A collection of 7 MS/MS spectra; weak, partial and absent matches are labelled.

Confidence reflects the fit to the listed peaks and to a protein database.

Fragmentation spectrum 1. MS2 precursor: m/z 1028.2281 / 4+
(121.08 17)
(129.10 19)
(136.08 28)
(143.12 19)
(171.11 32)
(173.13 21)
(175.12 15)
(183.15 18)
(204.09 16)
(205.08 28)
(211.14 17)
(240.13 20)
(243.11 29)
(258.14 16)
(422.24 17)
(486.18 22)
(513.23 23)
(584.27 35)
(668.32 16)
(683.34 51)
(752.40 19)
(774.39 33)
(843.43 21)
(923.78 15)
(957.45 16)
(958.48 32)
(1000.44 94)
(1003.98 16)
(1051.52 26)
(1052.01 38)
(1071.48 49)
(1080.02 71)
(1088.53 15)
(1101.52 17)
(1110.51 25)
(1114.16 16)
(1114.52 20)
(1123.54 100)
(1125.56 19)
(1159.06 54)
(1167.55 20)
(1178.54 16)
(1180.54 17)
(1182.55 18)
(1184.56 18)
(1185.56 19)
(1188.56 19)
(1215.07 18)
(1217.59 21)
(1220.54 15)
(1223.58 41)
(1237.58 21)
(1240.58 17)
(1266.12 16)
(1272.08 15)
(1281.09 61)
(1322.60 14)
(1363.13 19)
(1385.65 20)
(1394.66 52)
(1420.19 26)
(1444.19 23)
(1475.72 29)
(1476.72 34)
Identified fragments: no assignments
Interpretation: not identified

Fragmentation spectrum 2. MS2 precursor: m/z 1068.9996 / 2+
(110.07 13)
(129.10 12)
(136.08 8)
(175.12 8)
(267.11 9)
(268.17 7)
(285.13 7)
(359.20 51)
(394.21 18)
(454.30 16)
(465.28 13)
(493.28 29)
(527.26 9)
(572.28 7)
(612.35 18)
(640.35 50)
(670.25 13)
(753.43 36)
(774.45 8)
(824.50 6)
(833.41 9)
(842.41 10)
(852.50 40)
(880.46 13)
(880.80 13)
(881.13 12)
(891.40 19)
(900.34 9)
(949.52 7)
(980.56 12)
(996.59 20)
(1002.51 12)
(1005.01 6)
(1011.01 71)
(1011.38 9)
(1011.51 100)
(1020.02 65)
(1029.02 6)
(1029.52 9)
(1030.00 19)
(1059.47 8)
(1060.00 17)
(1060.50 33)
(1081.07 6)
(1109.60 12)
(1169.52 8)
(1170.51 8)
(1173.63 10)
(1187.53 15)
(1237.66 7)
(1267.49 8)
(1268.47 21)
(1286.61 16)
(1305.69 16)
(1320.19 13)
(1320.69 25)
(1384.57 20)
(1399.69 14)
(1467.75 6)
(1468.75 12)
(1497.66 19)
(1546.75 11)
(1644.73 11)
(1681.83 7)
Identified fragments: 110.07 -> immonium H, 175.12 -> y1, 267.11 -> int. EH, 285.13 -> int. HF, 359.20 -> y3, 465.28 -> a4, 493.28 -> b4, 527.26 -> int. LEHF, 572.28 -> y6-H3PO4, 612.35 -> a5, 640.35 -> b5, 670.25 -> y6, 753.43 -> b6, 824.50 -> a7, 842.41 -> y15-H3PO4(2+), 852.50 -> b7, 891.40 -> y15(2+), 900.34 -> y8, 980.56 -> b8, 1011.38 -> y9-NH3, 1020.02 -> p-H3PO4(2+), 1059.47 -> y10-H3PO4, 1060.00 -> p-H2O(2+), 1060.50 -> p-NH3(2+), 1109.60 -> b9, 1187.53 -> y11-H3PO4, 1237.66 -> b10, 1267.49 -> y11-H2O, 1268.47 -> y11-NH3, 1286.61 -> y12-H3PO4, 1320.69 -> b11-H2O, 1384.57 -> y12, 1399.69 -> y13-H3PO4, 1467.75 -> b12, 1497.66 -> y13, 1546.75 -> y14-H3PO4, 1644.73 -> y14
Interpretation: LLEHFLVQEQTEGSS[+79.9663]PSR
Estimated confidence: probable
Competing matches: none in contention
PTMs: phosphorylation on S15
Bonds covered: 11 of 17

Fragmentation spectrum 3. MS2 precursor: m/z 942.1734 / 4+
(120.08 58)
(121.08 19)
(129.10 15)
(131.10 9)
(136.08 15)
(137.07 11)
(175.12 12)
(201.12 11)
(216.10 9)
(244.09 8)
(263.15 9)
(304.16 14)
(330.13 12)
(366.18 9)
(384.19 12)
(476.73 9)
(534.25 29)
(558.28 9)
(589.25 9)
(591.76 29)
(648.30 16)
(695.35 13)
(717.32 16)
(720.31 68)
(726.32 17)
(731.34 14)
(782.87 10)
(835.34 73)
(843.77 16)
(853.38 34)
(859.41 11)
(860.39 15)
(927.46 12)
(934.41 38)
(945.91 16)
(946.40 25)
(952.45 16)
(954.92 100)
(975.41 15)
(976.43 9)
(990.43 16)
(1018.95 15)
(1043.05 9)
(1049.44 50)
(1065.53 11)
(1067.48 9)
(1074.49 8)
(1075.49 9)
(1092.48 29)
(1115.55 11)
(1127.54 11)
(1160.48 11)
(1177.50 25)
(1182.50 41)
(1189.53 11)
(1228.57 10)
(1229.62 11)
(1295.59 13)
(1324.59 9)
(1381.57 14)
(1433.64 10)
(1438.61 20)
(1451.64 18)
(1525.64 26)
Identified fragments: 120.08 -> immonium F, 175.12 -> y1, 201.12 -> int. LS, 216.10 -> int. TN, 244.09 -> int. QD, 304.16 -> y2, 330.13 -> int. VDD, 384.19 -> int. PASQ, 476.73 -> b9(2+), 534.25 -> y4, 589.25 -> y10(2+), 591.76 -> b11(2+), 648.30 -> b12(2+), 720.31 -> y6, 726.32 -> b14-H2O(2+), 782.87 -> b15-H2O(2+), 835.34 -> y7, 853.38 -> b8, 934.41 -> y8, 945.91 -> y18-H2O(2+), 946.40 -> y18-NH3(2+), 952.45 -> b9, 954.92 -> y18(2+), 990.43 -> y19(2+), 1018.95 -> y20(2+), 1049.44 -> y9, 1067.48 -> b10, 1092.48 -> y21(2+), 1115.55 -> b23-H3PO4(2+), 1160.48 -> y10-NH3, 1177.50 -> y10, 1182.50 -> b11, 1295.59 -> b12, 1381.57 -> y12, 1438.61 -> y13, 1451.64 -> b14-H2O, 1525.64 -> y14
Interpretation: KASS[+79.9663]ATNIVDDLSSIFGAPASQSGGFQDVDGETEER
Estimated confidence: possible
Competing matches: KAS[+79.9663]SATNIVDDLSSIFGAPASQSGGFQDVDGETEER (possible); KASSAT[+79.9663]NIVDDLSSIFGAPASQSGGFQDVDGETEER (unlikely)
Positional isomers that this scan does not fully resolve.

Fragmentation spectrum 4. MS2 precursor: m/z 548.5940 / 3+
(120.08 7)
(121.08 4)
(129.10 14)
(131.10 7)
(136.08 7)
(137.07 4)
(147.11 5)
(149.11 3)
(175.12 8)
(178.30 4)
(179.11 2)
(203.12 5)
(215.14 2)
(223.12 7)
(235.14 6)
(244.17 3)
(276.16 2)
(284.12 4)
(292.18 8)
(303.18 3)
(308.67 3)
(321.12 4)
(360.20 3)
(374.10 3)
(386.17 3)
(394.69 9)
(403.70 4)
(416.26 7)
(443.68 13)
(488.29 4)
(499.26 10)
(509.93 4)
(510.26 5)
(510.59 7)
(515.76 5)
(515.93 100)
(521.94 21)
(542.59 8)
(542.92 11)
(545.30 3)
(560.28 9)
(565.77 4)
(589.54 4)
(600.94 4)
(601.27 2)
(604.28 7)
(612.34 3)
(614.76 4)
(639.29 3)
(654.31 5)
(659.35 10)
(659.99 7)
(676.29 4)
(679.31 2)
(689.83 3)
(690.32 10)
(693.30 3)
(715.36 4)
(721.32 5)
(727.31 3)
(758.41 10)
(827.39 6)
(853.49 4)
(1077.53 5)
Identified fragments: 120.08 -> immonium F, 175.12 -> y1, 235.14 -> b4-H3PO4(2+), 284.12 -> b4(2+), 303.18 -> y3, 308.67 -> b5-H3PO4(2+), 386.17 -> b6(2+), 394.69 -> b7-H3PO4(2+), 416.26 -> y4, 443.68 -> b7(2+), 515.93 -> p-H3PO4(3+), 542.59 -> p-H2O(3+), 542.92 -> p-NH3(3+), 545.30 -> y5, 565.77 -> b10-H3PO4(2+), 614.76 -> b10(2+), 659.35 -> y6, 758.41 -> y7, 1077.53 -> y10
Interpretation: RSRS[+79.9663]FGDVNEIGAR
Estimated confidence: likely
Competing matches: RS[+79.9663]RSFGDVNEIGAR (unlikely)
Positional isomers that this scan does not fully resolve.

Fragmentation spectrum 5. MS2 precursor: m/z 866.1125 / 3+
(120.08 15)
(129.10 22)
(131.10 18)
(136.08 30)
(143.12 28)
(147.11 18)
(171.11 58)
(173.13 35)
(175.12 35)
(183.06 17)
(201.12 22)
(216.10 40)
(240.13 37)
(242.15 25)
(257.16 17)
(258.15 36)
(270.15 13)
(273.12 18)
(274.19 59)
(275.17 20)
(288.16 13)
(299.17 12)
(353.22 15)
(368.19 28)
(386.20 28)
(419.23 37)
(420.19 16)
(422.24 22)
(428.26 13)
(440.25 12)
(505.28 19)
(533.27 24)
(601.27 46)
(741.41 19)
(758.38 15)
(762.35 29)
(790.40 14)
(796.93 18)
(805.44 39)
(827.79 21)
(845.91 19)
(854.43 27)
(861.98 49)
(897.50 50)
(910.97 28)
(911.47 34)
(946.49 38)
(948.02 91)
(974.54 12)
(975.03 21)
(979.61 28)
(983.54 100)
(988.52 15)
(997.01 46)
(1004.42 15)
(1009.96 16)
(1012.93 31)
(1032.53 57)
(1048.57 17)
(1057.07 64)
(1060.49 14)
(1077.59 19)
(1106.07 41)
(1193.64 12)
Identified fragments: 120.08 -> immonium F, 143.12 -> a2, 171.11 -> b2, 175.12 -> y1, 216.10 -> int. SQ, 240.13 -> b3-H2O, 242.15 -> int. IQ, 257.16 -> y2-NH3, 258.15 -> b3, 273.12 -> int. GSQ, 274.19 -> y2, 299.17 -> int. QVA, 368.19 -> b4-H2O, 386.20 -> b4, 420.19 -> int. GSQF, 428.26 -> y4-H3PO4, 505.28 -> a5, 533.27 -> b5, 741.41 -> y14-H3PO4(2+), 758.38 -> b8-H2O, 790.40 -> y14(2+), 805.44 -> y15-H3PO4(2+), 845.91 -> y15-NH3(2+), 854.43 -> y15(2+), 861.98 -> y16-H3PO4(2+), 897.50 -> y17-H3PO4(2+), 910.97 -> y16(2+), 911.47 -> y16(2+) M+1, 946.49 -> y17(2+), 948.02 -> y18-H3PO4(2+), 979.61 -> y9-H3PO4, 983.54 -> y19-H3PO4(2+), 997.01 -> y18(2+), 1032.53 -> y19(2+), 1057.07 -> y20-H3PO4(2+), 1077.59 -> y9, 1106.07 -> y20(2+)
Interpretation: LGSQFATAIQNASETPKVQVAT[+79.9663]VR
Estimated confidence: probable
Competing matches: none in contention
PTMs: phosphorylation on T22
Bonds covered: 12 of 23

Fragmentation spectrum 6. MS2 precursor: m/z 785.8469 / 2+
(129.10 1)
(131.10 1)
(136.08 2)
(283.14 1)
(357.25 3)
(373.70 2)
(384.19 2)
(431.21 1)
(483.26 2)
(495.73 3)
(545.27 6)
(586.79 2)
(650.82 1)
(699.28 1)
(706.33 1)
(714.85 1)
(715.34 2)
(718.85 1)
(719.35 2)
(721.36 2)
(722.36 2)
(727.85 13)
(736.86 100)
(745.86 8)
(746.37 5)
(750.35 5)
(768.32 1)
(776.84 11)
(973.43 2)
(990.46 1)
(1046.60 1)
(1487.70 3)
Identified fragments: 283.14 -> b3-H2O, 373.70 -> y7(2+), 384.19 -> b4-H3PO4, 431.21 -> y8(2+), 483.26 -> b5-H3PO4, 495.73 -> y9(2+), 545.27 -> y10(2+), 586.79 -> y11-H3PO4(2+), 650.82 -> y12-H3PO4(2+), 736.86 -> p-H3PO4(2+), 776.84 -> p-H2O(2+), 973.43 -> y9-NH3, 990.46 -> y9
Interpretation: ATQT[+79.9663]VEDSSRSGPR
Estimated confidence: confident
Competing matches: none in contention
PTMs: phosphorylation on T4
Bonds covered: 4 of 13

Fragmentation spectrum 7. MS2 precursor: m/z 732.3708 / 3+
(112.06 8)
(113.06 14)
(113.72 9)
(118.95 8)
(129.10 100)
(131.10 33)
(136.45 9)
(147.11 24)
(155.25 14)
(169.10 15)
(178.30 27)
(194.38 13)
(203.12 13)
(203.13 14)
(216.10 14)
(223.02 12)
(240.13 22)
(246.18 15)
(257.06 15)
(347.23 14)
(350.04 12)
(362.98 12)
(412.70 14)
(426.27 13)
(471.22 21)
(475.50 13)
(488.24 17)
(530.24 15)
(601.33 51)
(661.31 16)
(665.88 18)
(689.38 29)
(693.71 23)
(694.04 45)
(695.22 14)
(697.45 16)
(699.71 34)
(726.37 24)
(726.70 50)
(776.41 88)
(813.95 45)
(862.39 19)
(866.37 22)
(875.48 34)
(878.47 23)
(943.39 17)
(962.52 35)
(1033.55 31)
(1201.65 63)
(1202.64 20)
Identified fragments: 129.10 -> y1-H2O, 147.11 -> y1, 169.10 -> int. PA, 240.13 -> int. PAA, 246.18 -> y2, 347.23 -> y3, 426.27 -> int. PTVK, 471.22 -> b5-H3PO4, 601.33 -> y13(2+), 689.38 -> y7, 699.71 -> p-H3PO4(3+), 726.37 -> p-H2O(3+), 726.70 -> p-NH3(3+), 776.41 -> y8, 813.95 -> y17(2+), 866.37 -> b8, 875.48 -> y9, 962.52 -> y10, 1033.55 -> y11, 1201.65 -> y13, 1202.64 -> y13 M+1
Interpretation: KDGTS[+79.9663]PTVKPAASVSGGVETVK
Estimated confidence: probable
Competing matches: KDGT[+79.9663]SPTVKPAASVSGGVETVK (unlikely)
Positional isomers that this scan does not fully resolve.
PTMs: phosphorylation on S5
Bonds covered: 11 of 21

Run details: The analysed material came from Arabidopsis thaliana. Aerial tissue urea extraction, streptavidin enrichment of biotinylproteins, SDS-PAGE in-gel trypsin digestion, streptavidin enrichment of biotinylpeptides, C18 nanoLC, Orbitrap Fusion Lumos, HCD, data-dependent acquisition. Acquisition was done on Orbitrap Fusion Lumos.